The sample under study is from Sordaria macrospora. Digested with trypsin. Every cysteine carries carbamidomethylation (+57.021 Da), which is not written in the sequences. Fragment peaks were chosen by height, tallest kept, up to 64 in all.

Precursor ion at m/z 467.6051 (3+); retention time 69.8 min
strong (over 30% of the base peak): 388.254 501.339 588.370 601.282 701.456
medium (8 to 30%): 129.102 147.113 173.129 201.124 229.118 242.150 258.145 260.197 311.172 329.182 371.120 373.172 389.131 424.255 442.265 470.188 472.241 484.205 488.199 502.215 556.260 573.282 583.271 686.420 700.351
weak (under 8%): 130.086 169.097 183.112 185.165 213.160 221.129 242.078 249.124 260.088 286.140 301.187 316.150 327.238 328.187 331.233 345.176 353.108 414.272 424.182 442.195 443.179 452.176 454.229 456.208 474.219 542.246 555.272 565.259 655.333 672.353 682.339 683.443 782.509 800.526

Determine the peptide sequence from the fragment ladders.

Precursor: m/z 467.6051; charge: 3+; neutral mass: 1399.793 Da.

The y-ion series, read from the C-terminus, with a start of 19.018 (water plus a proton):
y1 147.113: +128.095 = K
y2 260.197: +113.084 = L/I
y3 331.233: +71.036 = A
y4 388.254: +57.021 = G
y5 501.339: +113.085 = L/I
y6 588.370: +87.031 = S
y7 701.456: +113.086 = L/I
y8 800.526: +99.070 = V
MH+ minus the last y ion: 600.27 = a gap (residues unknown)

Reading the b ions from the N-terminus, with a proton (1.007) as the start:
b2 229.118: +228.111 = possibly D + L/I, or E + V, or M + P
b3 286.140: +57.022 = G
b4 373.172: +87.032 = S
b5 488.199: +115.027 = D
b6 601.282: +113.083 = L/I
b7 700.351: +99.069 = V

Putting the steps together: {228.111}GSDLVLSLGALK. This is not a full sequence. Read L as L or I.

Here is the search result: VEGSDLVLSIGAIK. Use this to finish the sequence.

228.111 Da is VE, whose residues add up to 228.111.
Total: 1399.792 Da calculated, 1399.793 Da from the precursor.

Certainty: very strong
Peak identities:
- y1, 147.113
- y2, 260.197
- y3, 331.233
- y4, 388.254
- y5, 501.339
- y6, 588.370
- y7, 701.456
- y8, 800.526
- b2, 229.118
- b3, 286.140
- b4, 373.172
- b5, 488.199
- b6, 601.282
- b7, 700.351
- y1-H2O, 129.102
- y1-NH3, 130.086
- y7-H2O, 683.443
- y8-H2O, 782.509
- b5-H2O, 470.188
- b6-H2O, 583.271
- b7-H2O, 682.339
- a2, 201.124
- a3, 258.145
- a4, 345.176
- a7, 672.353
- internal-LV-CO, 185.165
- internal-LV, 213.160
- internal-GSD-H2O, 242.078
- internal-IGA, 242.150
- internal-GSD, 260.088
- internal-SDL, 316.150
- internal-DLV, 328.187
- internal-SIGA, 329.182
- internal-EGSD, 389.131